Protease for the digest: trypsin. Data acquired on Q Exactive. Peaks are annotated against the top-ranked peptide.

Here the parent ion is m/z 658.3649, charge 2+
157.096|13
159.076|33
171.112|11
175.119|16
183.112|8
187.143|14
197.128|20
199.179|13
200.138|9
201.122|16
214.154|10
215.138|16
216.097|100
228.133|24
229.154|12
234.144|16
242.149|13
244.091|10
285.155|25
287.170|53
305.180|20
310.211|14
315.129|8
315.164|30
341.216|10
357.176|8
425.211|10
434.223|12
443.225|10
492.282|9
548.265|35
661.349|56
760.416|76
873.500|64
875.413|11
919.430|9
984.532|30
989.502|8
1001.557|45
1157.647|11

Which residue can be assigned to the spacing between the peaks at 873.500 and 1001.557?
For a gap of 128.057, the match is glutamine (Q), with residue mass 128.059.

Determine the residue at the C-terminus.
That is lysine (K).

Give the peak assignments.
234.144  y2
305.180  y3
434.223  y4
548.265  y5
661.349  y6
760.416  y7
873.500  y8
1001.557  y9
1157.647  y11
159.076  b2
216.097  b3
315.164  b4
443.225  b5
287.170  y3-H2O
984.532  y9-NH3
492.282  y9-H2O 2+
425.211  b5-H2O
157.096  int GV
200.138  int VQ-CO
214.154  int QI-CO
228.133  int VQ
242.149  int QI
244.091  int NE
285.155  int GVQ
315.129  int NEA
341.216  int VQI
357.176  int LNE

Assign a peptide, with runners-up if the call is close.
SAGVQIVLNEASK
Estimated confidence: 0.99
Runners-up: n/a